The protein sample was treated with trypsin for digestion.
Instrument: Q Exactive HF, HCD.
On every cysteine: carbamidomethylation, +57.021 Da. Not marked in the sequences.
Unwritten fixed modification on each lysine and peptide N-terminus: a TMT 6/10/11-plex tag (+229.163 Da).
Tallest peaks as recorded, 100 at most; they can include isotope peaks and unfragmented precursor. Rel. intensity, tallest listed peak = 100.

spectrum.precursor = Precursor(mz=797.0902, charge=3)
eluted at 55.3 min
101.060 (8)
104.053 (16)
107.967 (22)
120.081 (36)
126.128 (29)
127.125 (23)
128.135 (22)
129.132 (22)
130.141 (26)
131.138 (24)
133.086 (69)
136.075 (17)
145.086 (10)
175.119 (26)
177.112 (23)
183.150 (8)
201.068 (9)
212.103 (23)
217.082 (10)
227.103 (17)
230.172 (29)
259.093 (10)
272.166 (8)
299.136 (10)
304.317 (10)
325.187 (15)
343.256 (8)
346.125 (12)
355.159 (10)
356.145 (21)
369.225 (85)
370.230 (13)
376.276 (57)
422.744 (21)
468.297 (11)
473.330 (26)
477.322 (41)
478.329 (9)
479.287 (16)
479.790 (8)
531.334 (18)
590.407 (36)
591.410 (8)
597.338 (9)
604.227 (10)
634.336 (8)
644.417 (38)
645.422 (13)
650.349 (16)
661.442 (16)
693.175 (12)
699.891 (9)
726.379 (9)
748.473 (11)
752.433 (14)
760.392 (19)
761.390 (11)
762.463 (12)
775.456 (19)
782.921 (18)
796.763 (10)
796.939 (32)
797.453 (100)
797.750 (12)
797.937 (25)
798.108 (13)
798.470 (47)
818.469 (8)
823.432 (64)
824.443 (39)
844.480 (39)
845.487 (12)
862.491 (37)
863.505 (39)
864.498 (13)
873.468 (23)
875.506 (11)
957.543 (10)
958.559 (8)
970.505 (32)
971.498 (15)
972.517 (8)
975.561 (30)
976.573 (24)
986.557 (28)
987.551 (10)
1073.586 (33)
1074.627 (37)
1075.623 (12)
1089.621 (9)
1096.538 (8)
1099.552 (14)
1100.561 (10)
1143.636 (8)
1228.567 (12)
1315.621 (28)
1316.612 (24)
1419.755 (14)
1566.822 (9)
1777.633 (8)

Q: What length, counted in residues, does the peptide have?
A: Its length is 19 residues.

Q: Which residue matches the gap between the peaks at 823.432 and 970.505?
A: With a residue mass of 147.068, phenylalanine (F) matches the gap of 147.073.

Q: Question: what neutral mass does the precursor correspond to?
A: Using (m/z − 1.00728) × 3, the mass is 2388.249 Da.

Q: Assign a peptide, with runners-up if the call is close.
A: TSLIMSLVSEEFPEEVPPR (high)

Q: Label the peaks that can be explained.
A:
ion	m/z
imm. M	104.053
imm. F	120.081
reporter	126.128
reporter	127.125
reporter	128.135
reporter	129.132
reporter	130.141
reporter	131.138
y1	175.119
cleaved tag	230.172
SEE internal	346.125
PEE internal	356.145
y3	369.225
y3 M+1	370.230
y4	468.297
b3	531.334
y5	597.338
b4	644.417
b4 M+1	645.422
y6	726.379
b5	775.456
y7	823.432
y7 M+1	824.443
b6-H2O	844.480
b6-H2O M+1	845.487
b6	862.491
y8	970.505
b7	975.561
b7 M+1	976.573
b8	1074.627
b8 M+1	1075.623
y9	1099.552
y9 M+1	1100.561
y10	1228.567
y11	1315.621
b11	1419.755
b12	1566.822

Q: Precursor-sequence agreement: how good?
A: Calc. m/z 797.0889, error +1.6 ppm.